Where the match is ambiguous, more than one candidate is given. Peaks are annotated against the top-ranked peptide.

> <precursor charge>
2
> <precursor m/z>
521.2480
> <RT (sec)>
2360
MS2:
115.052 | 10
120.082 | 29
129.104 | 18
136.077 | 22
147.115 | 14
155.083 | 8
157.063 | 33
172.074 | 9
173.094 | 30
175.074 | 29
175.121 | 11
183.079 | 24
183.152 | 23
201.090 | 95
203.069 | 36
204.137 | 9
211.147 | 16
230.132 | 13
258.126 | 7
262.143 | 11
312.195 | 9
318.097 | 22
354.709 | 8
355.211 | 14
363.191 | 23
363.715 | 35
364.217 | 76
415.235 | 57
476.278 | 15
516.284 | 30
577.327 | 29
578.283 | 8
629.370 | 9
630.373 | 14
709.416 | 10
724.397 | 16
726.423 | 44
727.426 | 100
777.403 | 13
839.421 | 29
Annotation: y1 +K = 147.115; y2 +D = 262.143; y3 +T = 363.191; y4 +L = 476.278; y5 +T = 577.327; y6 +F = 724.397; y7 +D = 839.421; b2 +SD = 203.069; b3 +D = 318.097; y1-H2O = 129.104; y4-NH3++ = 230.132; a2 = 175.074; imm F = 120.082
Possible sequences:
  SDDFTLTDK | 99%
Modified residues: none | Formula: C44H68N10O19 | Calculated mass: 1040.4662 Da | Error: +14.6 ppm | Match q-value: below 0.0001 | Measured neutral mass: 1040.481 Da
Probable co-eluting peptide: EALPLTPNGK/2 at m/z 520.30, with b2 = 201.090; y2 = 204.137; y4 = 415.235; y5 = 516.284; y6 = 629.370; y7 = 726.423

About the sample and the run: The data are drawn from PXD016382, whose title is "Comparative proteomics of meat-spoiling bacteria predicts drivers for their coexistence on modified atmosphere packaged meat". Recorded for this sample: material: bacterial cells; medium: meat simulation medium; time: exponential growth phase. Proteolysis was carried out with trypsin. Mass spectrometer Q Exactive HF-X, fragmentation HCD.